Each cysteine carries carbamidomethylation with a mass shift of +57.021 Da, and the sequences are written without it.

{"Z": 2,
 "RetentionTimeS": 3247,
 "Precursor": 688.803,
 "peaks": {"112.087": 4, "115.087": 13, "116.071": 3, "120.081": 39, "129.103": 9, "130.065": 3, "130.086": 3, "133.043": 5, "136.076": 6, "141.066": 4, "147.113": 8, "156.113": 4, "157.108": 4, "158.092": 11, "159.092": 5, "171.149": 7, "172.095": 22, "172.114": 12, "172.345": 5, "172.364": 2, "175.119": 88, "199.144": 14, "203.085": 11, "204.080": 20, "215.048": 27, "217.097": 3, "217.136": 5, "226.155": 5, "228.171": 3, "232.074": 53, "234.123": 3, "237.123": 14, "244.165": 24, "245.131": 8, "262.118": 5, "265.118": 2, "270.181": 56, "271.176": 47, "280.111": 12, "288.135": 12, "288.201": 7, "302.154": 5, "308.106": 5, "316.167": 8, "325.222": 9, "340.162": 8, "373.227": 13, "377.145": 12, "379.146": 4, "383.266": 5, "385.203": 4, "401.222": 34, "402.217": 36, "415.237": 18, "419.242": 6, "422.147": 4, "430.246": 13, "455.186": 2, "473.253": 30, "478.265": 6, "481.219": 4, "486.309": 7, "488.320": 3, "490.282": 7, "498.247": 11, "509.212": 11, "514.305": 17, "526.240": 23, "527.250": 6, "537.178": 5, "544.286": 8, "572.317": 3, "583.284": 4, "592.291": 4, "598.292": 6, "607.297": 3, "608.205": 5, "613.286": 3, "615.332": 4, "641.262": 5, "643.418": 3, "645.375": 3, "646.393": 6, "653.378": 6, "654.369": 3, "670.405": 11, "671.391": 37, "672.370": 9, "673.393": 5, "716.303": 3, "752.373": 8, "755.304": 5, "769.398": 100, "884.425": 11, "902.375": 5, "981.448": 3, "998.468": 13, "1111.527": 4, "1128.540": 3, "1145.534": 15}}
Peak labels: y1+ +K = 147.113; y2+ +P = 244.165; y3+ +W = 430.246; y4+ +N = 544.286; y7+ +PGA = 769.398; y7++ = 385.203; y8+ +D = 884.425; y9+ +N = 998.468; y10+ +F = 1145.534; b2+ +AC = 232.074; b3+ +F = 379.146; y1-H2O+ = 129.103; y1-NH3+ = 130.086; y2-H2O+ = 226.155; y5-NH3+ = 598.292; y7-NH3+ = 752.373; y9-NH3+ = 981.448; a2+ = 204.080; int(PGAN) = 340.162; int(FND) = 377.145; int(CFN) = 422.147; int(PGANW) = 526.240; int(CFND) = 537.178; immonium F = 120.081; immonium C(cam) = 133.043; immonium W = 159.092
Candidate: ACFNDPGANWPK [confident]
Mods: only the fixed ones
Chemical formula: C61H85N17O18S
Theoretical neutral mass: 1375.5979 Da
Backbone bonds with an ion: 8 of 11
Source protein: beta-fructofuranosidase (PBR_2403, D8DUL0)
Observed mass: 1375.591 Da

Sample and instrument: Source species: Segatella baroniae B14. The sample: strain: B14; material: cells; medium: M2-B. Proteolysis was carried out with trypsin. Spectra from Q Exactive HF, fragmentation method HCD.